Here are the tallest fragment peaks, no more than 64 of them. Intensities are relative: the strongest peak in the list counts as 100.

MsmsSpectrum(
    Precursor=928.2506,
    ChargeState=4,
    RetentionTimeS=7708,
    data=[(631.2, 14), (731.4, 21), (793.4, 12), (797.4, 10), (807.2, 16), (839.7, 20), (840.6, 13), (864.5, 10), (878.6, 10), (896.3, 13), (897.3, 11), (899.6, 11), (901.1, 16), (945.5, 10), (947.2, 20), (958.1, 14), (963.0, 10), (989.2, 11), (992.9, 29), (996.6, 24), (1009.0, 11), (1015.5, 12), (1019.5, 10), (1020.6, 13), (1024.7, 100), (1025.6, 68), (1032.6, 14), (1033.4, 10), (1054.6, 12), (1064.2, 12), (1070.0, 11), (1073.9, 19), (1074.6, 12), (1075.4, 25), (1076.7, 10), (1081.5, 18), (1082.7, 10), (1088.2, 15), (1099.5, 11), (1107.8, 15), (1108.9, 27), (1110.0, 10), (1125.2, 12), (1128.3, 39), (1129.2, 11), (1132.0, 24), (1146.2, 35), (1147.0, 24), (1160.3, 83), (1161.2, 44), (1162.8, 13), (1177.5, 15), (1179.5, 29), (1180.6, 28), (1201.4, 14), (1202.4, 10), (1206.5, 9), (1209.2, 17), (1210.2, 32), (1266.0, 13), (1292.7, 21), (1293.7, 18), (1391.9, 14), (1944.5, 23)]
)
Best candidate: C[Carbamidomethyl]IIVEEGK[Label:13C(6)15N(2)]EILVGDVGVTITDPFK[Label:13C(6)15N(2)]HFVGM[Oxidation]LPEK[Label:13C(6)15N(2)], confident, 99%
Elemental formula: C149[13C]18H269N33[15N]6O50S2; Calculated monoisotopic mass: 3708.9573 Da; Precursor error: +4.3 ppm; Explained intensity: 36%; Backbone bonds with an ion: 11 of 32; Protein: Destrin (DSTN, P60981); Organism: Homo sapiens; Neutral mass: 3708.973 Da; Order not fixed by the main ion series: C1-I2, V4-I10, G16-D21, P22-K24, H25-F26, V27-K33
Explained peaks: 797.4 (y7); 1081.5 (y9); 731.4 (y12++); 1024.7 (y18++); 1074.6 (y19++); 1132.0 (y20++); 1160.3 (y21++); 1108.9 (y30+++); 1146.2 (y31+++); 1179.5 (b10); 1292.7 (b11); 1391.9 (b12); 1125.2 (b21++); 901.1 (b17-H2O++); 1082.7 (y9 isotope); 1293.7 (b11 isotope)

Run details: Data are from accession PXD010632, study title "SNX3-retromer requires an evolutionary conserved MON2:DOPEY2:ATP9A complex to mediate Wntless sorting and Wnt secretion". The sample is from Homo sapiens. Sample details: strain: RPE-1; material: cell lysate; extract: GFP nanotrap immunoprecipitation; silac channels: GFP (light), GFP-SNX3 (medium), GFP-SNX12 (heavy). Proteins were cut into peptides with trypsin. The fragmentation method was CID, and the measurements were made on LTQ Orbitrap Velos. Fragments were measured at unit resolution, so match them within 0.5 m/z.